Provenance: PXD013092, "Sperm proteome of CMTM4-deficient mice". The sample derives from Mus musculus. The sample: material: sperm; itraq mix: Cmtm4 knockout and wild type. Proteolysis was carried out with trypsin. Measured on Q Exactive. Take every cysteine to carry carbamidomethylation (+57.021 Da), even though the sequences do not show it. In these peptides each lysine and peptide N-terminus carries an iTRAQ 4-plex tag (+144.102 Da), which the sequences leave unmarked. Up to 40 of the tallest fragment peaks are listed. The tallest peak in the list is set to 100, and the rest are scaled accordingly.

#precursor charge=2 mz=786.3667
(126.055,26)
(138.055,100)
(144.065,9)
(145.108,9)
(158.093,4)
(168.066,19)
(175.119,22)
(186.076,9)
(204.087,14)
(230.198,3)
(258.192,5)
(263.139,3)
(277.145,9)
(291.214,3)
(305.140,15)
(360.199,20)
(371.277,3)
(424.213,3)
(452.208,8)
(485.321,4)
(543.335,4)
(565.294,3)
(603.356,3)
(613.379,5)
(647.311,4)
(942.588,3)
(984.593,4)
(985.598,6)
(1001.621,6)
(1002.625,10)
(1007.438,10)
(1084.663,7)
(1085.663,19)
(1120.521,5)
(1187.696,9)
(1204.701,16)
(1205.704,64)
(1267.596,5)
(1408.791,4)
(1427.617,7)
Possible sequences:
1. CFLGSSETADANR: confident
Mods: only the fixed ones; Molecular formula: C61[13C]3H102N19[15N]O24S; Theoretical neutral mass: 1570.7168 Da; Share of listed intensity explained: 24%; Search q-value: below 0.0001
Peaks accounted for: 145.108 -> tag ion, 158.093 -> y1-NH3, 175.119 -> y1, 277.145 -> a1, 305.140 -> b1, 360.199 -> y3, 424.213 -> a2, 452.208 -> b2, 565.294 -> b3, 647.311 -> y6, 1007.438 -> y10, 1120.521 -> y11, 1267.596 -> y12